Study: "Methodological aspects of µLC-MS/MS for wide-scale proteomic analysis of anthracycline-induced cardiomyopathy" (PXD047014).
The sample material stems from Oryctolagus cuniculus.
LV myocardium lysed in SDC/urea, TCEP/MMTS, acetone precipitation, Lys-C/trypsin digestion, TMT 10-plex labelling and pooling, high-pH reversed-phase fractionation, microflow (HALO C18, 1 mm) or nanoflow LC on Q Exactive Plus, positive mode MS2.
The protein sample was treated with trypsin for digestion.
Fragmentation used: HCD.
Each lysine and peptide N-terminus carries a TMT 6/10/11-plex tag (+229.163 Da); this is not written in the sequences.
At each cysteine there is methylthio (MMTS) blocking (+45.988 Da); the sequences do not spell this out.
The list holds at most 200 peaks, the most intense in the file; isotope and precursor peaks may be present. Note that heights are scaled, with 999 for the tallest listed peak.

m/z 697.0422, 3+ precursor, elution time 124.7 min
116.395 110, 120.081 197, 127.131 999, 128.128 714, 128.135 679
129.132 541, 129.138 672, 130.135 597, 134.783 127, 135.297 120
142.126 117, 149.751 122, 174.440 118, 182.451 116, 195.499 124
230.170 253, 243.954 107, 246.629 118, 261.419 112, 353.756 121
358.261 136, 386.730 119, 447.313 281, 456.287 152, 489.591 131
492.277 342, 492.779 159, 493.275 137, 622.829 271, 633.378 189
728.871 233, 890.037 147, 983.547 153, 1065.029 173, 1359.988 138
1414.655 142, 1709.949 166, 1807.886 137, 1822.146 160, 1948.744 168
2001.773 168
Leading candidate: GTVRPAGDFNPDADAK, 90%
Calculated mass: 2088.1006 Da
Cleavages seen: 4 of 15
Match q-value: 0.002
Taxon: Oryctolagus cuniculus
Measured neutral mass: 2088.105 Da
Order not shown by the fragments: G1-D8, F9-N10, P11-D12, A13-D14, A15-K16
Annotation: 120.081 [F immonium], 127.131 [reporter ion], 128.128 [reporter ion], 128.135 [reporter ion], 129.132 [reporter ion], 129.138 [reporter ion], 130.135 [reporter ion], 230.170 [tag ion], 447.313 [y2+], 492.277 [b8++], 492.779 [b8++ M+1], 622.829 [b10++], 633.378 [y4+], 728.871 [b12++], 983.547 [b8+]